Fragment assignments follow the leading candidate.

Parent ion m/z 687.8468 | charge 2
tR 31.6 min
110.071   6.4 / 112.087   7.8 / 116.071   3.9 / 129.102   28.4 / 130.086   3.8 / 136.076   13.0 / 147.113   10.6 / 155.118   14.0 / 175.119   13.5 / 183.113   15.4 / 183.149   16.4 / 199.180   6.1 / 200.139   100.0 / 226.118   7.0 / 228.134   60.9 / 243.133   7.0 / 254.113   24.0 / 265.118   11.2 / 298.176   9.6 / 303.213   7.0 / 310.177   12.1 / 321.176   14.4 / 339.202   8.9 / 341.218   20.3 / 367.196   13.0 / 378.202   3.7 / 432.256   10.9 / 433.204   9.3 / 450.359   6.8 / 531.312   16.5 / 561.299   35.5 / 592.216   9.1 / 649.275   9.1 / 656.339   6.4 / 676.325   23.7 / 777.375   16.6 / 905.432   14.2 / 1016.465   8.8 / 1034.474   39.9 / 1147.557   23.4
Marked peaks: y1 = 147.113 | y2 = 303.213 | y3 = 432.256 | y4 = 561.299 | y5 = 676.325 | y6 = 777.375 | y7 = 905.432 | y8 = 1034.474 | y9 = 1147.557 | b2 = 228.134 | b3 = 341.218 | y1-H2O = 129.102 | y1-NH3 = 130.086 | y8-H2O = 1016.465 | a2 = 200.139 | IE internal = 243.133 | immonium R-NH3 = 112.087
Matches:
* NLIEQTN(deam)EERK, probability 0.99
Intensity explained: 63%
Backbone bonds with an ion: 9 of 10
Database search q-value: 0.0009
Precursor neutral mass: 1373.679 Da
Order not fixed by the main ion series: N1-L2

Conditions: The sample derives from Equus caballus. Recorded for this sample: material: synovial fluid; extract: ProteoMiner depleted. Proteins were proteolysed with trypsin. The data come from Q Exactive.